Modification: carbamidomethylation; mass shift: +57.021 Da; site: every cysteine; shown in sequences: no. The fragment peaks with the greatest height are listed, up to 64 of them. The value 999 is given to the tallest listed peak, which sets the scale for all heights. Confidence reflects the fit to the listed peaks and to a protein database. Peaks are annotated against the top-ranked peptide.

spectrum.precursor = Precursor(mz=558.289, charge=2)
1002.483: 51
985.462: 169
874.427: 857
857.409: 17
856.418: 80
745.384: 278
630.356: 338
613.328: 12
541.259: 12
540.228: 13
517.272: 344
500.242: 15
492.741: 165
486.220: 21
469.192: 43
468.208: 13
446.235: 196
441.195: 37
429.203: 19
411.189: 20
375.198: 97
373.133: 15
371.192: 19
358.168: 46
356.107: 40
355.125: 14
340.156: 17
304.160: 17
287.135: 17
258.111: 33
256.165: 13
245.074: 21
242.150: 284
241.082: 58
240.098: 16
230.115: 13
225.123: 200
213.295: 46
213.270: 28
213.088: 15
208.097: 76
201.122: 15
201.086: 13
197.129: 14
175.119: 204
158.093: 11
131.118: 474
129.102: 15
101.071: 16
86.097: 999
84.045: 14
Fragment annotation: 84.045 (immonium E-18), 86.097 (immonium L/I), 101.071 (immonium Q), 158.093 (y1-17), 175.119 (y1), 201.086 (internal AE), 225.123 (b2-17), 230.115 (internal QE-28), 240.098 (internal QE-18), 242.150 (b2), 245.074 (internal ED), 256.165 (internal LAA), 258.111 (internal QE), 287.135 (y2-17), 304.160 (y2), 355.125 (internal QED-18), 358.168 (y3-17), 371.192 (b3), 373.133 (internal QED), 375.198 (y3), 446.235 (y4), 468.208 (b4-18), 469.192 (b4-17), 486.220 (b4), 492.741 (y9-18^2), 500.242 (y5-17), 517.272 (y5), 613.328 (y6-17), 630.356 (y6), 745.384 (y7), 856.418 (y8-18), 874.427 (y8), 985.462 (y9-17), 1002.483 (y9)
First choice: LQEDLAAAER
Posterior probability: 99%
Alternative assignments: none
Intensity explained: 84%
Backbone bonds with an ion: 9 of 9
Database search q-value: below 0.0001
Taxon: Dreissena polymorpha
Neutral mass: 1114.563 Da
Order not fixed by the main ion series: none

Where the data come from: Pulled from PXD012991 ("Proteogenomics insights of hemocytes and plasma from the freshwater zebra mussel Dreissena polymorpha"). Sampled organism(s): Dreissena polymorpha. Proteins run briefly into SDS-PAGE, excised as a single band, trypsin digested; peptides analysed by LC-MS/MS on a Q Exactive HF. Peptides were produced with trypsin as the protease.